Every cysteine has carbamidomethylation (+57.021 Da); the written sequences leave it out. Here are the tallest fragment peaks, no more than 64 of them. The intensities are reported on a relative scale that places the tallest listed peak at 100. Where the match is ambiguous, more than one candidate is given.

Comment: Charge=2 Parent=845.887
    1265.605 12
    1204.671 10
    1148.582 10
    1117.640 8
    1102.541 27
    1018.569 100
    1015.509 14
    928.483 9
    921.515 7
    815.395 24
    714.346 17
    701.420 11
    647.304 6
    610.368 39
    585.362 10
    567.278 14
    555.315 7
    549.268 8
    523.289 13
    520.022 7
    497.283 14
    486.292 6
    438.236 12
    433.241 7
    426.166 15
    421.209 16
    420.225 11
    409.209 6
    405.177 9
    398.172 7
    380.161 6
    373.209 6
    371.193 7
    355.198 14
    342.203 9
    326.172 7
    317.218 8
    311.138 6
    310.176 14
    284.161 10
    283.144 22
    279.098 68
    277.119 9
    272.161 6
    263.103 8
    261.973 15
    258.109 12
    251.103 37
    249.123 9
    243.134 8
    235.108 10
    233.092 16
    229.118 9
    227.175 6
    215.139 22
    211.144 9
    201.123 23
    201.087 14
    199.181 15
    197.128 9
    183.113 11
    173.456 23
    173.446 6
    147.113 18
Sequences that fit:
1. YDFYSSLTFEQYK, near certain
Matched intensity: 36%
Cleavages seen: 11 of 12
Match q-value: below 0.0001
Protein match: Cytidylyltransferase (spsF, D5RFG0)
Location: 232-244
Protein's organism: Fusobacterium nucleatum
Residues whose order the peaks leave open: Y1-D2
Annotated peaks:
    1265.605 12 (y10)
    1204.671 10 (?)
    1148.582 10 (?)
    1117.640 8 (?)
    1102.541 27 (y9)
    1018.569 100 (?)
    1015.509 14 (y8)
    928.483 9 (y7)
    921.515 7 (?)
    815.395 24 (y6)
    714.346 17 (y5)
    701.420 11 (?)
    647.304 6 (?)
    610.368 39 (?)
    585.362 10 (?)
    567.278 14 (y4)
    555.315 7 (?)
    549.268 8 (y4-H2O)
    523.289 13 (?)
    520.022 7 (?)
    497.283 14 (?)
    486.292 6 (?)
    438.236 12 (y3)
    433.241 7 (?)
    426.166 15 (b3)
    421.209 16 (y3-NH3)
    420.225 11 (y3-H2O)
    409.209 6 (?)
    405.177 9 (internal FEQ)
    398.172 7 (a3)
    380.161 6 (?)
    373.209 6 (?)
    371.193 7 (?)
    355.198 14 (?)
    342.203 9 (?)
    326.172 7 (?)
    317.218 8 (?)
    311.138 6 (?)
    310.176 14 (y2)
    284.161 10 (?)
    283.144 22 (?)
    279.098 68 (b2)
    277.119 9 (?)
    272.161 6 (?)
    263.103 8 (?)
    261.973 15 (?)
    258.109 12 (?)
    251.103 37 (a2)
    249.123 9 (?)
    243.134 8 (?)
    235.108 10 (?)
    233.092 16 (?)
    229.118 9 (?)
    227.175 6 (?)
    215.139 22 (?)
    211.144 9 (?)
    201.123 23 (?)
    201.087 14 (?)
    199.181 15 (?)
    197.128 9 (?)
    183.113 11 (?)
    173.456 23 (?)
    173.446 6 (?)
    147.113 18 (y1)

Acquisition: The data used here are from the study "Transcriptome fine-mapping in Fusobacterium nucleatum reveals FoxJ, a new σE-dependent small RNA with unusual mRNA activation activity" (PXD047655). The sample was prepared from Fusobacterium nucleatum subsp. nucleatum ATCC 23726. Sample conditions: strain: ATCC 23726; material: cells; genome: NZ_CP028109.1. Enzymatic digestion was performed using trypsin. MS/MS on Orbitrap Fusion, fragmentation by HCD.